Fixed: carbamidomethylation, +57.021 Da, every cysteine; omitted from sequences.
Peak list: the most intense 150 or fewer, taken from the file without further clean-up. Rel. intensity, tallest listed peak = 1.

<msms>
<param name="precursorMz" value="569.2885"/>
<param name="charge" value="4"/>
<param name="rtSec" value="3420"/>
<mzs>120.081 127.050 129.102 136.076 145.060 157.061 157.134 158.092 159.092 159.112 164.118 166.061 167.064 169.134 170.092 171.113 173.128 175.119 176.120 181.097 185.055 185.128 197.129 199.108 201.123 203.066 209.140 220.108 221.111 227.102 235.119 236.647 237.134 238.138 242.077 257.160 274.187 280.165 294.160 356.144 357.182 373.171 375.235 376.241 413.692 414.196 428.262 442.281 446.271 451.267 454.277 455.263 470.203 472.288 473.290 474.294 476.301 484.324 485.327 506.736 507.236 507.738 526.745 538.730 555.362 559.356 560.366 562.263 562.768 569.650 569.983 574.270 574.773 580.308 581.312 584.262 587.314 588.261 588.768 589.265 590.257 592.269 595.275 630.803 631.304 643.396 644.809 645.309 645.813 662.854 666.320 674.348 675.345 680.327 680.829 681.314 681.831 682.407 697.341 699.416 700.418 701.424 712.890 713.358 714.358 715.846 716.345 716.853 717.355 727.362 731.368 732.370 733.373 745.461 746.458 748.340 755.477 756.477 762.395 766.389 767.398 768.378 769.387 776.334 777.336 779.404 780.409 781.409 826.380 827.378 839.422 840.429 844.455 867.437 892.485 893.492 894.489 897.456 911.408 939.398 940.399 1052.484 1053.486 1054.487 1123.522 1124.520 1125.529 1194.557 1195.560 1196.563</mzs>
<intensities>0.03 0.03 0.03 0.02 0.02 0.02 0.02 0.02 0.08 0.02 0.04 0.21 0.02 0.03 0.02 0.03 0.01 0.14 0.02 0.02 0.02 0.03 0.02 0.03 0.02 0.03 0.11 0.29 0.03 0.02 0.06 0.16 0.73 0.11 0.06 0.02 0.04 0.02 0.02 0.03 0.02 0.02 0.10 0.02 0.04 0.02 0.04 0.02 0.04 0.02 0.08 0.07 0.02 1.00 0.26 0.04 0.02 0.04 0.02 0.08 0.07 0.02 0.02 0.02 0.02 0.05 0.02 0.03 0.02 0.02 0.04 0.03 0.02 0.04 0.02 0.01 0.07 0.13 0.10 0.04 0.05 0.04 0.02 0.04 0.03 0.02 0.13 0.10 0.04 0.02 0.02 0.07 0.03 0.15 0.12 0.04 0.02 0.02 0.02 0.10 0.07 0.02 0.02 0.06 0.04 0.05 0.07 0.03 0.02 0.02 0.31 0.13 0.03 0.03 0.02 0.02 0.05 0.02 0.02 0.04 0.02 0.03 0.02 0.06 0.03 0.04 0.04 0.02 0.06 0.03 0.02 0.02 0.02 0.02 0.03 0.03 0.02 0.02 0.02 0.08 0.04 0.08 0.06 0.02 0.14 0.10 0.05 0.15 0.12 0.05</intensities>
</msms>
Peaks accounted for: 472.29: y(4), 237.13: b(2), 731.37: y(7), 473.29: y(4) isotope, 236.65: y(4)++, 680.33: b(11)++, 175.12: y(1), 644.81: b(10)++, 588.26: b(9)++, 732.37: y(7) isotope, 680.83: b(11)++ isotope, 209.14: a(2), 238.14: b(2) isotope, 588.77: b(9)++ isotope, 375.24: y(3), 645.31: b(10)++ isotope, 506.74: b(8)++, 159.09: W immonium, 454.28: y(4)-H2O, 587.31: y(5), 455.26: y(4)-NH3, 507.24: b(8)++ isotope, 716.35: b(12)++ isotope, 674.35: y(6), 776.33: int PEEPHW, 713.36: y(7)-H2O, 826.38: b(7), 235.12: int HP, 715.85: b(12)++, 590.26: int PEEPH, 274.19: y(2), 589.27: b(9)++ 2nd isotope, 413.69: b(7)++, 592.27: b(5), 714.36: y(7)-H2O isotope, 645.81: b(10)++ 2nd isotope, 474.29: y(4) 2nd isotope, 171.11: int IG, 356.14: int PEE, 199.11: int PT, 768.38: int PHWYLA, 127.05: int GS-H2O, 675.35: y(6) isotope, 203.07: int SD, 827.38: b(7) isotope, 777.34: int PEEPHW isotope, 733.37: y(7) 2nd isotope, 716.85: b(12)++ 2nd isotope, 357.18: y(7)-H2O++, 697.34: int PHWYL, 376.24: y(3) isotope, 844.46: y(8), 158.09: y(1)-NH3, 136.08: Y immonium, 294.16: y(5)++, 176.12: y(1) isotope, 227.10: int PE, 181.10: int PT-H2O, 257.16: y(2)-NH3, 507.74: b(8)++ 2nd isotope, 414.20: b(7)++ isotope, 373.17: int IGSD, 717.36: b(12)++ 3rd isotope, 769.39: int PHWYLA isotope, 201.12: int TV, 145.06: int GS, 185.06: int SD-H2O, 173.13: int TV-CO, 584.26: int PHWY
Best match: VHPEEPHWYLAAIGSDPTVR (99%)
Mods: none
Chemical formula: C104H152N28O30
Error: +0.9 ppm
Cleavages seen: 15 of 19
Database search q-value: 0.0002
Measured neutral mass: 2273.125 Da
Probably mixed in: IAQHISELIGGTPLVR/3 at m/z 568.67, with 185.13: b(2), 484.32: y(4), 699.42: y(7), 779.40: b(7), 892.49: b(8)

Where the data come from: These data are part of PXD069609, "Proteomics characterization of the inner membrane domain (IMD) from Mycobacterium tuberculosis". The sample under study is from Mycobacterium tuberculosis TBR27. Conditions of this sample: material: inner membrane domain fraction; medium: Middlebrook 7H9 with OADC. Proteins were proteolysed with trypsin. For these measurements the instrument was Q Exactive.